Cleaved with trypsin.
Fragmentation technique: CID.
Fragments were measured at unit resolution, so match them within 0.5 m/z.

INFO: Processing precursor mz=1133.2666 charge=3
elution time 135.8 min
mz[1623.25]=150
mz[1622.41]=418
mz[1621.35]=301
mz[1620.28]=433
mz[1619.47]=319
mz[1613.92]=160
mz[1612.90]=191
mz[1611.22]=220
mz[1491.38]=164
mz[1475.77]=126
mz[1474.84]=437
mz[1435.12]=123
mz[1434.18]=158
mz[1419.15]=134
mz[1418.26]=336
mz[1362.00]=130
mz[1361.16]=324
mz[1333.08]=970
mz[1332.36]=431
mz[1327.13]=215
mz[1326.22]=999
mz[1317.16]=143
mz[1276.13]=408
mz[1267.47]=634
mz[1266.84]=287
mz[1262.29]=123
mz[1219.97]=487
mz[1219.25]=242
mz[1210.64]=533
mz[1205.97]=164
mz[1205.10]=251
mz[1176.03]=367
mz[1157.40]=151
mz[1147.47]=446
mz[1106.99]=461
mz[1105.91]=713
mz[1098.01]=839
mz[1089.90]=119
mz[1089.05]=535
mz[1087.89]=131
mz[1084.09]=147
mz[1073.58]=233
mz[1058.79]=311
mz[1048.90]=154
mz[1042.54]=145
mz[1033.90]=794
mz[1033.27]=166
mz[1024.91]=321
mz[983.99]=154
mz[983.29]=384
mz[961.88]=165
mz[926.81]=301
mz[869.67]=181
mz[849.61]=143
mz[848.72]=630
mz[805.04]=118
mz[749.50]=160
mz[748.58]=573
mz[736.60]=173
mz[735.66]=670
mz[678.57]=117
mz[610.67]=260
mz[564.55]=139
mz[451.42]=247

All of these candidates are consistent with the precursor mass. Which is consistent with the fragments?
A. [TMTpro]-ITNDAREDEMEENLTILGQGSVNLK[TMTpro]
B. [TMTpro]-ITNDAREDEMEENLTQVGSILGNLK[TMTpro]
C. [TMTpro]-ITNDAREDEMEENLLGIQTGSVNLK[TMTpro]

Best fit: B
b and y ions matched to peaks: 18 for A, 26 for B and 15 for C.

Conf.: high, 99%
Peak identities:
1333.08 y10
1098.01 b16++
1033.90 b15++
1105.91 y8
735.66 y4
848.72 y5
748.58 b4
1106.99 y8 isotope
1147.47 b17++
1332.36 b21++
983.29 b14++
1176.03 b18++
1361.16 b22++
926.81 b13++
1266.84 b20-H2O++
610.67 b8++
1205.10 y9
451.42 y1
1219.25 b19++
869.67 b12++
736.60 y4 isotope
961.88 y6
1205.97 y9 isotope
749.50 b4 isotope
1434.18 y11
1048.90 y7
849.61 y5 isotope
564.55 y2
1087.89 y8-H2O or b7-NH3
1435.12 y11 isotope
805.04 b11++
678.57 y3